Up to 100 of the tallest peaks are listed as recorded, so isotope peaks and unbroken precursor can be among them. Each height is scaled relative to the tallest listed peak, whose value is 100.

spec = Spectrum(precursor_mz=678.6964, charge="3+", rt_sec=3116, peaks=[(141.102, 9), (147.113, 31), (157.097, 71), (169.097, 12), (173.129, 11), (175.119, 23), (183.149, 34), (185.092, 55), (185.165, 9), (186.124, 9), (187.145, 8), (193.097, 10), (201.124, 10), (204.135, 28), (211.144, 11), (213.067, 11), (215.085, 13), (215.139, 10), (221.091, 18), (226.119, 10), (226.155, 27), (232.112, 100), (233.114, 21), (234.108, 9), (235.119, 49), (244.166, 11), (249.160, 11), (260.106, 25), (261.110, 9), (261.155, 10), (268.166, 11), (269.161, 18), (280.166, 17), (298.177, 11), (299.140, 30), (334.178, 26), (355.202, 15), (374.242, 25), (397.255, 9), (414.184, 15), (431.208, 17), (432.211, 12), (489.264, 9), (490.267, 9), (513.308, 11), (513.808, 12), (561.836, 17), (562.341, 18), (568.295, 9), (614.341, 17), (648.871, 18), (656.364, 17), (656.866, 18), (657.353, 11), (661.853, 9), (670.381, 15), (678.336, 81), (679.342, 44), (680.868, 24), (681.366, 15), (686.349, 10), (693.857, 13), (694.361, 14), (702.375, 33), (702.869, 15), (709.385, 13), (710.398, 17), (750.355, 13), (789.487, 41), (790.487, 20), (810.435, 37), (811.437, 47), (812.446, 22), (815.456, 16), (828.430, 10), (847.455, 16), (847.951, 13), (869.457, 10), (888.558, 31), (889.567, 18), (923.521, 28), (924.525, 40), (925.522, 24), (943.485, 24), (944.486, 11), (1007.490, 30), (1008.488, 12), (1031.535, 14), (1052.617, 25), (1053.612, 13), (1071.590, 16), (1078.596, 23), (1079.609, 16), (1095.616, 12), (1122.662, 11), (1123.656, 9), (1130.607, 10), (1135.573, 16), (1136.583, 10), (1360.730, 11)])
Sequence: SPIGYLPK[Carbamyl]KGSINM[Oxidation]DGLGK (likely, 75%)
Matched peaks: y(1) 147.113 | a(2) 157.097 | b(2) 185.092 | y(2)-H2O 186.124 | y(2) 204.135 | internal-PIG 268.166 | b(3)-H2O 280.166 | b(3) 298.177 | internal-IGY 334.178 | b(4) 355.202 | y(4) 374.242 | internal-PK[Carbamyl]K 397.255 | y(5) 489.264 | y(11)^2 568.295 | y(7)-CH4SO 686.349 | y(13)-NH3^2 693.857 | y(13)-NH3^2 13C 694.361 | y(13)^2 702.375 | b(7)-H2O 710.398 | y(7) 750.355 | y(10)-CH4SO 943.485 | y(10)-CH4SO 13C 944.486 | y(10) 1007.490 | y(10) 13C 1008.488 | y(11)-CH4SO 1071.590 | y(11) 1135.573 | y(11) 13C 1136.583

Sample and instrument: The sample material stems from Dreissena polymorpha. Protease used: trypsin. What were the spectra measured on? Q Exactive.